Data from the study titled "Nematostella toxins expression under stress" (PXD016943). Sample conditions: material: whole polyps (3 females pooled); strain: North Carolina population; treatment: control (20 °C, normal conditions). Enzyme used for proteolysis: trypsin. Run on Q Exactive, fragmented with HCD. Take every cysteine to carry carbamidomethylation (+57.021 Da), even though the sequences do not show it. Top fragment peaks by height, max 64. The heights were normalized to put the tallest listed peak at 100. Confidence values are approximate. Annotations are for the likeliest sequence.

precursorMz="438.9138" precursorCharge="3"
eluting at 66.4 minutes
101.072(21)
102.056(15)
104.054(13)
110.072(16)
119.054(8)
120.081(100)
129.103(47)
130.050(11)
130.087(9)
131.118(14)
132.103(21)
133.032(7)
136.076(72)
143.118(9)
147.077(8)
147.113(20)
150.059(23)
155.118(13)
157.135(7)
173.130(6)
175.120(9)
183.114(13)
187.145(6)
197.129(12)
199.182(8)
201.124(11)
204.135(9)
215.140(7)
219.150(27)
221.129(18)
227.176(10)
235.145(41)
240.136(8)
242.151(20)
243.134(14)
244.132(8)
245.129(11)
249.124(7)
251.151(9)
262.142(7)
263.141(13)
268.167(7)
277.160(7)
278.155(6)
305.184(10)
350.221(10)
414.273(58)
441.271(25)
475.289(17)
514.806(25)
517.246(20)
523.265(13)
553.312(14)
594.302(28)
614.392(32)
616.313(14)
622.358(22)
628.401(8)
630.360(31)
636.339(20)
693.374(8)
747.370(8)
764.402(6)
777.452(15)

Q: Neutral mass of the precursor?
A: Evaluating 3 × (m/z − 1.00728) gives 1313.720 Da.

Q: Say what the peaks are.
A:
y(1): 147.11
y(2): 204.14
y(3): 305.18
y(5): 475.29
y(6): 622.36
b(5): 523.27
b(6): 594.30
b(7): 693.37
y(1)-H2O: 129.10
y(1)-NH3: 130.09
y(4)-NH3^2: 201.12
Imm-F: 120.08

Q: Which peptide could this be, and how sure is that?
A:
- GRPPDAVFGLTGK 99%

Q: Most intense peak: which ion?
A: The peak at m/z 120.081 is the ion Imm-F, which here means the immonium ion of phenylalanine.